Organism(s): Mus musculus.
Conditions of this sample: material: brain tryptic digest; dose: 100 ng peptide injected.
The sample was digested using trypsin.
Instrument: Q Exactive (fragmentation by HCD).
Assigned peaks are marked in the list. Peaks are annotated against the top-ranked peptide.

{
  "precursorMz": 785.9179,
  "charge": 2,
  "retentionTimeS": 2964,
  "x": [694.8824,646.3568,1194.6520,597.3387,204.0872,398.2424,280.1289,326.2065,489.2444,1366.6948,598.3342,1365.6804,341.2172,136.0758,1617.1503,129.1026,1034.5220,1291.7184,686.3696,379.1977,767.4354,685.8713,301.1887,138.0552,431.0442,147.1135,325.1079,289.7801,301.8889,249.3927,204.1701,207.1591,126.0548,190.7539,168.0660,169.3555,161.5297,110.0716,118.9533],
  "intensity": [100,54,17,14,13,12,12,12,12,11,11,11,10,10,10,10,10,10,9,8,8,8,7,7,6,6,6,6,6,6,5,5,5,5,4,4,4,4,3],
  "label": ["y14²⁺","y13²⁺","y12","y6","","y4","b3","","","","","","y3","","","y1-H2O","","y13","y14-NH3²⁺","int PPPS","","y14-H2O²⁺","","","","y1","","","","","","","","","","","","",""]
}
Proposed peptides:
- [-17.0265]-QAPPPSQTLAAQGPPK (0.90)
Modifications: cyclisation to pyroglutamate on the N-terminus
Molecular formula: C70H111N19O22
Explained intensity: 59%
Bond coverage: 7 of 15
Protein: Protein piccolo (Pclo, Q9QYX7)
Taxon: Mus musculus